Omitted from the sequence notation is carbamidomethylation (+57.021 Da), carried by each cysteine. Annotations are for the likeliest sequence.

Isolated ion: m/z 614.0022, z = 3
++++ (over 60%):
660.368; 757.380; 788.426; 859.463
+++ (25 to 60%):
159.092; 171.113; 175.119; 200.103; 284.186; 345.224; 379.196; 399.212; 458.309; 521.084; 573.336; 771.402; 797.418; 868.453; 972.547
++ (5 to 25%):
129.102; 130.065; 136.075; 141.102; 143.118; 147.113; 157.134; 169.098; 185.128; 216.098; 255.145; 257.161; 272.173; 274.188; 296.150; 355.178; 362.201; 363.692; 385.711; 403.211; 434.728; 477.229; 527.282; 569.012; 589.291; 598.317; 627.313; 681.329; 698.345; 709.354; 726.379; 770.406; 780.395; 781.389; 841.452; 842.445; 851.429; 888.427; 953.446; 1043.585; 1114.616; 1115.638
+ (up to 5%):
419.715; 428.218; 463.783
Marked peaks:
a2 143.118
int(AL-CO) 157.134
b2 171.113
y1 175.119
int(AL) 185.128
int(AQ) 200.103
int(QS) 216.098
y2-NH3 257.161
y2 274.188
y3 345.224
y7-H2O++ 385.711
y4 458.309
b5 527.282
y5 573.336
b6 598.317
y6 660.368
b7-NH3 709.354
b7 726.379
y7-NH3 771.402
b8-NH3 780.395
y7 788.426
b8 797.418
y8-H2O 841.452
y8-NH3 842.445
b9-NH3 851.429
y8 859.463
b9 868.453
y9 972.547
y10 1043.585
y11 1114.616
Peptide: VALENAQAALAQSDLAVR (prob. 99%)
Theoretical neutral mass: 1838.9850 Da | Mass error: -0.1 ppm | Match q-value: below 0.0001 | Organism: Myxococcus xanthus | Neutral mass: 1838.985 Da | Residues whose order the peaks leave open: V1-A2, L3-N5

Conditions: The sample is from Myxococcus xanthus DK 1622. Sample conditions: strain: DK1622 derivative. The proteins underwent trypsin digestion. Instrument: Q Exactive.